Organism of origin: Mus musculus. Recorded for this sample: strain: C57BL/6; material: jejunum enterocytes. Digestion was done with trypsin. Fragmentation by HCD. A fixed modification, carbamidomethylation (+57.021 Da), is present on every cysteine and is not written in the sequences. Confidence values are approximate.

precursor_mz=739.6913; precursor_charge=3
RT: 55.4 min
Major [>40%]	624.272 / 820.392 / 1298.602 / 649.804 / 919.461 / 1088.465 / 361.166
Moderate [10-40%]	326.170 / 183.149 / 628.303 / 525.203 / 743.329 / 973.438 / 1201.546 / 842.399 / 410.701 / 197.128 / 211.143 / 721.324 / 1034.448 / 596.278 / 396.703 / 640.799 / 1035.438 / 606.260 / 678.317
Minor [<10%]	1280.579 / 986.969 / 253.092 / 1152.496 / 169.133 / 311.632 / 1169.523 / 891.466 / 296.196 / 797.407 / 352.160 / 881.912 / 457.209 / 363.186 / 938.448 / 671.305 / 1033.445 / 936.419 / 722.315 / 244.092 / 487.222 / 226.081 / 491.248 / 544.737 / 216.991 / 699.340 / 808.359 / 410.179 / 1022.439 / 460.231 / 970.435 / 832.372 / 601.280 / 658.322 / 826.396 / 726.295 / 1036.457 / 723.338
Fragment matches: y3 +TDK at 363.186; y4 +Q at 491.248; y5 +H at 628.303; y6 +D at 743.329; y7 +V at 842.399; y8 +M at 973.438; y8++ at 487.222; y9 +D at 1088.465; y9++ at 544.737; y10 +L at 1201.546; y10++ at 601.280; y11 +P at 1298.602; y11++ at 649.804; y12++ +V at 699.340; b4 at 410.179; b5 +D at 525.203; b6 +V at 624.272; b7 +P at 721.324; b7++ at 361.166; b8 +V at 820.392; b8++ at 410.701; b9 +V at 919.461; b9++ at 460.231; y11-H2O at 1280.579; y11-H2O++ at 640.799; b6-H2O at 606.260; b7-H2O++ at 352.160; a6 at 596.278; a9 at 891.466; internal-VP-CO at 169.133; internal-PL-CO at 183.149; internal-VP at 197.128; internal-PL at 211.143; internal-HD at 253.092; internal-VPV at 296.196; internal-PLD at 326.170; internal-PLDM at 457.209; internal-PLDMVD at 671.305
Best hit: GSQHDVPVVPLDMVDHQTDK
ID confidence: confident, 99%
Lower-ranked matches: none close
Elemental formula: C94H149N27O33S | Theoretical neutral mass: 2216.0532 Da | Precursor error: -0.5 ppm | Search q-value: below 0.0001 | From protein: Caspase-6 (Casp6, O08738) | Protein positions: 148-167 | Observed mass: 2216.052 Da | Residues the ladder does not order: G1-H4, T18-K20